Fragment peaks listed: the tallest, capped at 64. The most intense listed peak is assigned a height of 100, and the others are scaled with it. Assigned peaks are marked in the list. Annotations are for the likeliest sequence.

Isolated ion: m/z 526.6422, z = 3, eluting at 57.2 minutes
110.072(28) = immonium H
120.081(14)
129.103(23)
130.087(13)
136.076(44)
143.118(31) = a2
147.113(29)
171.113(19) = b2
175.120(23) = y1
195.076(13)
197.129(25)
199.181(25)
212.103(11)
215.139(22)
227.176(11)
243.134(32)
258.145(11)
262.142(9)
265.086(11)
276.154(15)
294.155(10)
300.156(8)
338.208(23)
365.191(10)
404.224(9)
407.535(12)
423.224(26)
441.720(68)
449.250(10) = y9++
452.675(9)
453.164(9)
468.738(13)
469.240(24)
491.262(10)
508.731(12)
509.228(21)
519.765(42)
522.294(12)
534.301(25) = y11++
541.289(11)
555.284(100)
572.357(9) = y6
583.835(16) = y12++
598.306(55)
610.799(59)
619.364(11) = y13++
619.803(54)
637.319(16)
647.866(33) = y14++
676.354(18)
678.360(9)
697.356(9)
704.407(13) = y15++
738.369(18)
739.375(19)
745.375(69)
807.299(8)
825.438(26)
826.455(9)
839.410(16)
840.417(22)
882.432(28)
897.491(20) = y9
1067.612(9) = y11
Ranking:
  GIIGAVGISTHGVAAVR 99%
PTMs: none
Theoretical neutral mass: 1576.9049 Da
Error: -0.1 ppm
Bonds covered: 8 of 16

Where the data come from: The sample was prepared from Moorella thermoacetica ATCC 39073. The sample: strain: ATCC 39073. Digestion protease: trypsin. The mass spectrometer used was Orbitrap Fusion Lumos, with HCD as the fragmentation method.